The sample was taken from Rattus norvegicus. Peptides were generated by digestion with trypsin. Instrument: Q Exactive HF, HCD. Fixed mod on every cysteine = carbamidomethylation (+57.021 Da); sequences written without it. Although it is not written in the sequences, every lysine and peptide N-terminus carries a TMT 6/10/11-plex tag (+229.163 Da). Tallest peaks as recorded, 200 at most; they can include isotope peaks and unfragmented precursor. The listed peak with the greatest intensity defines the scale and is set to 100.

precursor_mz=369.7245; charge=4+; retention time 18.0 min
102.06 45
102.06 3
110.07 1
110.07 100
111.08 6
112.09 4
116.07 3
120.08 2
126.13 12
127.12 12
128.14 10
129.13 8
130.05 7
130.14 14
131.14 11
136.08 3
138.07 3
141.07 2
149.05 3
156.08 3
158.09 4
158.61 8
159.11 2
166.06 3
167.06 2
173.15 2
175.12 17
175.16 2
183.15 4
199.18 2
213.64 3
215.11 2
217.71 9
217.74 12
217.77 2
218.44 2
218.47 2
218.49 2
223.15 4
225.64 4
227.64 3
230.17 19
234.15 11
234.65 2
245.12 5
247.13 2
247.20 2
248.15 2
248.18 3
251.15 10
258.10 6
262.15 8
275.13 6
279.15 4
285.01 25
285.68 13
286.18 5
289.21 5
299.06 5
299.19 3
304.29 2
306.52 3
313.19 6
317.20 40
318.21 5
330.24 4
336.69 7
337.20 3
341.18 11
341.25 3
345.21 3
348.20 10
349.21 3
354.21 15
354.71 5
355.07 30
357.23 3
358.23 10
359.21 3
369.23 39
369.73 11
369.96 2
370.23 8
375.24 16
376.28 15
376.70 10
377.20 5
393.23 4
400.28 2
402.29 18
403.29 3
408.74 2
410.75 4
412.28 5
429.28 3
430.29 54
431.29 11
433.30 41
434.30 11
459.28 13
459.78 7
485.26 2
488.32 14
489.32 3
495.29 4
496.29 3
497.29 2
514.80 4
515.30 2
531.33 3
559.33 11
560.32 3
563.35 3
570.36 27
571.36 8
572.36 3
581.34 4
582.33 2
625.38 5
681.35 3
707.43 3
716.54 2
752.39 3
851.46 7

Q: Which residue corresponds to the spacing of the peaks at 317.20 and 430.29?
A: Gap: 113.09 | Match: leucine or isoleucine (L/I) | Residue mass: 113.08

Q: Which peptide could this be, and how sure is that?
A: SLEPLHHGK
Match confidence: secure

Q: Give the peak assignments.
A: 110.07 [Imm-H], 430.29 [b(2)], 102.06 [Imm-E], 433.30 [y(2)], 317.20 [b(1)], 570.36 [y(3)], 230.17 [cleaved tag], 402.29 [a(2)], 376.28 [y(1)], 354.21 [y(4)^2], 130.14 [tag reporter], 285.68 [y(3)^2], 459.28 [y(6)^2], 127.12 [tag reporter], 126.13 [tag reporter], 431.29 [b(2) 13C], 559.33 [b(3)], 434.30 [y(2) 13C], 131.14 [tag reporter], 128.14 [tag reporter], 251.15 [int. LH], 348.20 [int. PLH], 129.13 [tag reporter], 571.36 [y(3) 13C], 459.78 [y(6)^2 13C], 275.13 [int. HH], 111.08 [Imm-H 13C], 318.21 [b(1) 13C], 289.21 [a(1)], 354.71 [y(4)^2 13C], 286.18 [y(3)^2 13C], 412.28 [b(2)-H2O], 223.15 [int. LH-CO], 514.80 [y(7)-H2O^2], 410.75 [y(5)^2], 306.52 [y(6)^3], 572.36 [y(3) 13C2], 403.29 [a(2) 13C], 349.21 [int. PLH 13C], 531.33 [a(3)], 485.26 [int. PLHH], 247.13 [int. HH-CO], 515.30 [y(7)-H2O^2 13C]
Looks chimeric with: QHADAVHLISR, 4+, precursor 369.71. Ions: 175.12 [y(1)], 262.15 [y(2)], 375.24 [y(3)], 488.32 [y(4)], 495.29 [b(2)], 625.38 [y(5)], 681.35 [b(4)], 752.39 [b(5)], 851.46 [b(6)]